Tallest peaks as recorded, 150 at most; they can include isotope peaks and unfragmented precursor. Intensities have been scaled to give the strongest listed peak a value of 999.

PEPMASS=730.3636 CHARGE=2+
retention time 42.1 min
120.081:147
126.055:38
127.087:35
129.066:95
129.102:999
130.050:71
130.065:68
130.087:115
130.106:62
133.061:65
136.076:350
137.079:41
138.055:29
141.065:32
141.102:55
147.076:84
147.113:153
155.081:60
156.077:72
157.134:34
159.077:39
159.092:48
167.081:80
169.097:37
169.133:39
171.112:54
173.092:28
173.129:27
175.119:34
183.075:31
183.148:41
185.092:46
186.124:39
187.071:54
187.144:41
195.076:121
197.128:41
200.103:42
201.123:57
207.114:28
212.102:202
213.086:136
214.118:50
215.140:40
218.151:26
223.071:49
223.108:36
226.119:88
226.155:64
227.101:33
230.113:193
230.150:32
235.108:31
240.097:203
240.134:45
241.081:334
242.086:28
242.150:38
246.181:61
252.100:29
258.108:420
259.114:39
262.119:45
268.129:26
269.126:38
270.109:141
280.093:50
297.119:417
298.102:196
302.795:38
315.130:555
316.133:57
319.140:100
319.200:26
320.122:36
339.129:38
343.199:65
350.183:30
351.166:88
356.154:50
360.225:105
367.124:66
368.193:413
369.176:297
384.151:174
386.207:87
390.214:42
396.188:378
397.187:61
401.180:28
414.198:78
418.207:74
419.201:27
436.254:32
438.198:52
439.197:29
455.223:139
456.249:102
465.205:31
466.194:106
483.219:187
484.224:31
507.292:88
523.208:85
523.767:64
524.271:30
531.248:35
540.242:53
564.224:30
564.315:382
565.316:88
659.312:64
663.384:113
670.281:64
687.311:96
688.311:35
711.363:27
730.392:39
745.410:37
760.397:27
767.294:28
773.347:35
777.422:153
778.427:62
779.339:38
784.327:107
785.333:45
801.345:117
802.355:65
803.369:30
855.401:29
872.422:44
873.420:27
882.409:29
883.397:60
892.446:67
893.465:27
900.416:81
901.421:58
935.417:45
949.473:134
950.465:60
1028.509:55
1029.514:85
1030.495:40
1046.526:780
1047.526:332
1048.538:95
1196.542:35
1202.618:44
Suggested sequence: QEGVPGDNVGFNVK (prob. 99%)
PTMs: none; Chemical formula: C63H98N18O22; Precursor error: +1.6 ppm; Share of listed intensity explained: 60%; Cleavages seen: 12 of 13; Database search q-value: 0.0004; Termini: one end was not made by the enzyme
Matched peaks: 120.081 is F immonium, 127.087 is int PG-CO, 129.102 is y1-H2O, 130.087 is y1-NH3, 147.113 is y1, 155.081 is int PG, 159.077 is int EG-CO, 169.133 is int VP-CO, 186.124 is int NV-CO, 187.071 is int EG, 197.128 is int VP, 214.118 is int NV, 230.113 is a2, 240.097 is b2-H2O, 241.081 is b2-NH3, 242.086 is b2-NH3 M+1, 246.181 is y2, 258.108 is b2, 259.114 is b2 M+1, 262.119 is int FN, 270.109 is int PGD, 297.119 is b3-H2O, 298.102 is b3-NH3, 315.130 is b3, 316.133 is b3 M+1, 319.140 is int GFN, 343.199 is y3-NH3, 360.225 is y3, 369.176 is int VPGD, 384.151 is int PGDN, 396.188 is b4-H2O, 414.198 is b4, 418.207 is int NVGF, 483.219 is int PGDNV, 484.224 is int PGDNV M+1, 507.292 is y4, 523.767 is y10^2, 524.271 is y10^2 M+1, 540.242 is int PGDNVG, 564.315 is y5, 565.316 is y5 M+1, 663.384 is y6, 760.397 is y7-NH3, 777.422 is y7, 778.427 is y7 M+1, 779.339 is b8-H2O, 892.446 is y8, 935.417 is b10-H2O, 949.473 is y9, 1028.509 is y10-H2O, 1046.526 is y10, 1047.526 is y10 M+1, 1048.538 is y10 M+2, 1196.542 is b12-H2O, 1202.618 is y12

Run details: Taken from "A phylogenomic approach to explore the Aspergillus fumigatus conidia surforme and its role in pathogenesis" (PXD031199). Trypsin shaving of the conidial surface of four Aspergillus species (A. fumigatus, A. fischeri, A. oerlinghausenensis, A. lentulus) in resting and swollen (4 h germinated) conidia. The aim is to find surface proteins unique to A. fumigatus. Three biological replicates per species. Peptides were produced with trypsin as the protease. The instrument in this experiment was Q Exactive HF.